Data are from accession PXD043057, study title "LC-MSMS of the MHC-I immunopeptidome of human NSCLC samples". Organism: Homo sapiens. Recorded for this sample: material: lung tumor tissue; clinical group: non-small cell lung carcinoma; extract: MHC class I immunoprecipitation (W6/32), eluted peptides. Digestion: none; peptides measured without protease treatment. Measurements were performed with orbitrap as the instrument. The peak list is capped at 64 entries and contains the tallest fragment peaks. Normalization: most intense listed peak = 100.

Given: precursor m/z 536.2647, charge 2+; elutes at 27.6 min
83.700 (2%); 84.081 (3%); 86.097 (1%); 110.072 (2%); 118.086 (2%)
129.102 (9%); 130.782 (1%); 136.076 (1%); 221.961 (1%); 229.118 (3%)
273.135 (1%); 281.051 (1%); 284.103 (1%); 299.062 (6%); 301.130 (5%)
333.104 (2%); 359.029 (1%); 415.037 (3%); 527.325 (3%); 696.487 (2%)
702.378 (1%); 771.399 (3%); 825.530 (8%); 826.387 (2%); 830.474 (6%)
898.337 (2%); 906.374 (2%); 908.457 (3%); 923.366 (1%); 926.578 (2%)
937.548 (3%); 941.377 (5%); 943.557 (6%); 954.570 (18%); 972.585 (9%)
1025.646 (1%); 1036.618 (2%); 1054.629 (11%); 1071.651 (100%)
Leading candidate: YHAKDPNNL (confidence 90%)
Modified residues: none | Theoretical neutral mass: 1070.5145 Da | Error: +0.3 ppm | Backbone bonds with an ion: 3 of 8 | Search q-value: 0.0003 | Taxon: Homo sapiens | Precursor neutral mass: 1070.515 Da
Peaks accounted for: 301.130 = b2, 908.457 = y8, 229.118 = y2-NH3, 84.081 = immonium K-NH3, 771.399 = y7, 826.387 = b7, 110.072 = immonium H, 86.097 = immonium L/I, 136.076 = immonium Y, 273.135 = a2
Looks chimeric with: KLKRAVEEV, 2+, precursor 536.33. Ions: 118.086 = y1, 696.487 = b6, 702.378 = y6, 825.530 = b7, 830.474 = y7, 943.557 = y8, 954.570 = b8